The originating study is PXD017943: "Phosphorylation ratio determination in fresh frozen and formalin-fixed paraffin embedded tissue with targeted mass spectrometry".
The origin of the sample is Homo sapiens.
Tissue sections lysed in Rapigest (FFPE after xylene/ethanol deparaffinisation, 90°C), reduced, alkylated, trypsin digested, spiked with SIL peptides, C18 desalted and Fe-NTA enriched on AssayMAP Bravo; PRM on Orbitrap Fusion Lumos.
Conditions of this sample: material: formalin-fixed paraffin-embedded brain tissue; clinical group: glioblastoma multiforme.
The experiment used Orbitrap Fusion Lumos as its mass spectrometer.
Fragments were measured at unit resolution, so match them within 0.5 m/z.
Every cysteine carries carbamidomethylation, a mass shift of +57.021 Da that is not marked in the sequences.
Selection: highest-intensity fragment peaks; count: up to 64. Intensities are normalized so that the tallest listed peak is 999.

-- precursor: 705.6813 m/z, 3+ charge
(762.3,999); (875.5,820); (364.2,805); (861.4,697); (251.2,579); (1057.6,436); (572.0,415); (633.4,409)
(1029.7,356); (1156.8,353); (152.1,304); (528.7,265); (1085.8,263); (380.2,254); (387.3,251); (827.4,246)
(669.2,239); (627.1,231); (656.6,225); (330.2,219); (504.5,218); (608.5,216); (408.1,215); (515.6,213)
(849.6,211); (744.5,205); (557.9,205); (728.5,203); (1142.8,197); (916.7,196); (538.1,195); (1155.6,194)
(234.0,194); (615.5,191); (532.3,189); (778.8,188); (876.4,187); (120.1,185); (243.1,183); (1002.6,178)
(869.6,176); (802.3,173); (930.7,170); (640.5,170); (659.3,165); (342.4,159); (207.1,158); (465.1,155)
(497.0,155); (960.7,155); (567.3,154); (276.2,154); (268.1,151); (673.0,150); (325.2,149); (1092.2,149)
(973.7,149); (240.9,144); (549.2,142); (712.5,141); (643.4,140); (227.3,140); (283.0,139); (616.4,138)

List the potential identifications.
1. LHLPADDVVS(ph)IIEEVEEK (near certain)

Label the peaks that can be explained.
y2+ at 276.2, y5+ at 633.4, y6+ at 762.3, y7+ at 875.5, y9+ at 1155.6, b2+ at 251.2, b3+ at 364.2, b5+ at 532.3, b8+ at 861.4, b9+ at 960.7, y3-H2O+ at 387.3, y9-H3PO4+ at 1057.6, b10-H3PO4+ at 1029.7, b10-H3PO4++ at 515.6, b11-H3PO4++ at 572.0, y4+ or a5+ at 504.5

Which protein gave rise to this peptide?
Neurosecretory protein VGF (VGF, O15240), residues 462 to 479.